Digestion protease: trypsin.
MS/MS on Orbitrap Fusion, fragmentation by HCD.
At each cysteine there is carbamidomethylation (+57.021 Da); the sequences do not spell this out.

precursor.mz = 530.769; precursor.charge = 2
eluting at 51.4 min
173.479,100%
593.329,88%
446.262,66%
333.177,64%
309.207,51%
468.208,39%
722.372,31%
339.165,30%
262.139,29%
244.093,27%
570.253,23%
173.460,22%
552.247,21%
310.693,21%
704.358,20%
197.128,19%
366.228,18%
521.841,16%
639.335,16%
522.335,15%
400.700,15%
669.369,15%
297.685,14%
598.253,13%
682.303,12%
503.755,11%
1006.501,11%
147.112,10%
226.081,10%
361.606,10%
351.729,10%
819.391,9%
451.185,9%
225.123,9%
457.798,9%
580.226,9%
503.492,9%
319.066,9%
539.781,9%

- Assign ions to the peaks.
  y5 at 593.329, y4 at 446.262, y3 at 333.177, b4 at 468.208, y6 at 722.372, b3 at 339.165, y2 at 262.139, NE internal at 244.093, y6-H2O at 704.358, a2 at 197.128, b5-NH3 at 598.253, y1 at 147.112, NE-H2O internal at 226.081, y7-NH3 at 819.391, b4-NH3 at 451.185, b2 at 225.123

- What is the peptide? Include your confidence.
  {"[Gln->pyro-Glu]-QLNEFLADK": "99%"}

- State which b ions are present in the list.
  b2, b3 and b4.

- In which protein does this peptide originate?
  Translation elongation factor EF-1 beta subunit (tef5, B6K2M6), residues 14 to 22.